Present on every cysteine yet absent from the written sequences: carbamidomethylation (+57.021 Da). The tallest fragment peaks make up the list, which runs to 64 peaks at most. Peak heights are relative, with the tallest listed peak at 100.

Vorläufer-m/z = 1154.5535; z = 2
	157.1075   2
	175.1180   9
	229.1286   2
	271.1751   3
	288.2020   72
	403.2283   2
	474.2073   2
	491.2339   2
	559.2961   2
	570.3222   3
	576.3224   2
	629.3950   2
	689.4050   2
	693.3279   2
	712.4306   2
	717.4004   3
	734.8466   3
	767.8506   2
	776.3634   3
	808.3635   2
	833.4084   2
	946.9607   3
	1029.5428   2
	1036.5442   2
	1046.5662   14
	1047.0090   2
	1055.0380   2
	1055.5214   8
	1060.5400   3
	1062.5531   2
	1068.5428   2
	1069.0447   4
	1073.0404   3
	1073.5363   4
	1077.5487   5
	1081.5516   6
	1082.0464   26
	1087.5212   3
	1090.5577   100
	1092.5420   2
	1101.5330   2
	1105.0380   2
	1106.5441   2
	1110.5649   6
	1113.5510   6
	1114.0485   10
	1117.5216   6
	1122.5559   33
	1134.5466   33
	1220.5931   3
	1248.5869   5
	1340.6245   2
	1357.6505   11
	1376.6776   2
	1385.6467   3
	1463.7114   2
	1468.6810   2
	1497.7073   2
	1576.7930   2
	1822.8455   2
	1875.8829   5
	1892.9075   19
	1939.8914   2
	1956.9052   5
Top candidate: RGYNIISGGTDNHM(ox)M(ox)LIDLR
Confidence: 0.90
Other candidates: none close
Explained intensity: 44%; Cleavages seen: 9 of 19; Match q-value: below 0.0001; Taxon: Flavobacterium johnsoniae; Residues whose order the peaks leave open: R1-N4, S7-D11
Assignments:
  157.1075 y1-H2O
  175.1180 y1
  271.1751 y2-NH3
  288.2020 y2
  403.2283 y3
  474.2073 b4-NH3
  491.2339 b4
  629.3950 y5
  689.4050 a6
  693.3279 b13^2
  712.4306 y6-CH4SO
  717.4004 b6
  1110.5649 y9-CH4SO
  1117.5216 b11-NH3
  1122.5559 parent-CH4SO^2
  1134.5466 b11
  1220.5931 a12
  1248.5869 b12
  1357.6505 a13
  1385.6467 b13
  1468.6810 b14-CH4SO
  1956.9052 b18-CH4SO

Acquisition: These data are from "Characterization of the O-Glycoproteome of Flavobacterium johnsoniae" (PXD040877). Biological source: Flavobacterium johnsoniae UW101. Sample details: strain: UW101; material: soluble fraction; extract: SDS-PAGE gel bands, trypsin digest. Digestion of the proteins employed trypsin. The spectra were recorded on Orbitrap Fusion Lumos.